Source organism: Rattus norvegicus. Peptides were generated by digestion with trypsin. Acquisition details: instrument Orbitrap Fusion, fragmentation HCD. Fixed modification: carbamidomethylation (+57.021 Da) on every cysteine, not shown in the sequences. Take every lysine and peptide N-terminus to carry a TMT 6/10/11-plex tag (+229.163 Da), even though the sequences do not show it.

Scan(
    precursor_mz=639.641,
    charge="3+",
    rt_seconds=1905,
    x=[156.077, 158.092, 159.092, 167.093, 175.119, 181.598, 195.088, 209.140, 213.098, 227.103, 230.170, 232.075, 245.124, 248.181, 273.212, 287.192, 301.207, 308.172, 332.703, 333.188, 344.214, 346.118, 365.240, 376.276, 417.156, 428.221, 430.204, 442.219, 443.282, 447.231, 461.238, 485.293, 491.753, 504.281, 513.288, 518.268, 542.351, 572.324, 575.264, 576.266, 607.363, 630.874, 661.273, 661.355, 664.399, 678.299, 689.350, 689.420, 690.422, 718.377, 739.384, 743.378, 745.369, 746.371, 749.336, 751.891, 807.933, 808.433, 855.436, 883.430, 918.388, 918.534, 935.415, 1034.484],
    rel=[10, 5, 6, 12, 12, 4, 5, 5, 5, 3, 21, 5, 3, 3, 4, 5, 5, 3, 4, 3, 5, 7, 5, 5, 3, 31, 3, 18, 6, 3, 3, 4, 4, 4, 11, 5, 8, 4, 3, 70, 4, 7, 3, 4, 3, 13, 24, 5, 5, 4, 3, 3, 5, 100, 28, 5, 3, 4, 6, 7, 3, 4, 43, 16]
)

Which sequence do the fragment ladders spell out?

For precursor m/z 639.641 and charge 3+: neutral mass 1915.901 Da.

The y ladder begins at 19.018 (water plus a proton) and is read from the C-terminus:
y1 175.119: +156.101 = R
y3 333.188: +158.069 = a gap (could be A + S, or G + T, in either order)
y4 447.231: +114.043 = N
y5 518.268: +71.037 = A
y6 678.299: +160.031 = C(+57.02)
y7 749.336: +71.037 = A
y8 935.415: +186.079 = W
y9 1034.484: +99.069 = V
From the last y ion to the whole peptide (MH+): 882.42 = an unassigned stretch

b fragments, read from the N-terminus, starting with one proton (1.007):
b1 301.207: +300.200 = A with the terminal +229.16
b2 461.238: +160.031 = C(+57.02)
b3 576.266: +115.028 = D
b4 689.350: +113.084 = L/I
b5 746.371: +57.021 = G
b6 883.430: +137.059 = H

That gives ACDLGHVWACAN[158.069 Da]R; these steps do not settle the rest. I and L are not distinguished.

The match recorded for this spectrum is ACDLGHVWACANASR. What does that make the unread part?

The gap of 158.069 is AS, calculated 158.069.
Whole peptide: calculated 1915.898 Da, measured 1915.901.

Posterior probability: 99%
Peak annotations:
- b5, 746.371
- b3, 576.266
- y8, 935.415
- y7, 749.336
- b4, 689.350
- whole tag, 230.170
- b6^2+, 442.219
- y9, 1034.484
- y6, 678.299
- y1, 175.119
- internal GH-CO, 167.093
- b6, 883.430
- internal CAN, 346.118
- W immonium, 159.092
- a6, 855.436
- internal AC, 232.075
- y5, 518.268
- y1-NH3, 158.092
- b1, 301.207
- internal GH, 195.088
- a1, 273.212
- a5, 718.377
- b7^2+, 491.753
- a4, 661.355
- y2-NH3, 245.124
- y4-NH3, 430.204
- y8-NH3, 918.388
- y4, 447.231
- b2, 461.238
- internal ACAN, 417.156
- y3, 333.188
- y6-NH3, 661.273
- internal LGH, 308.172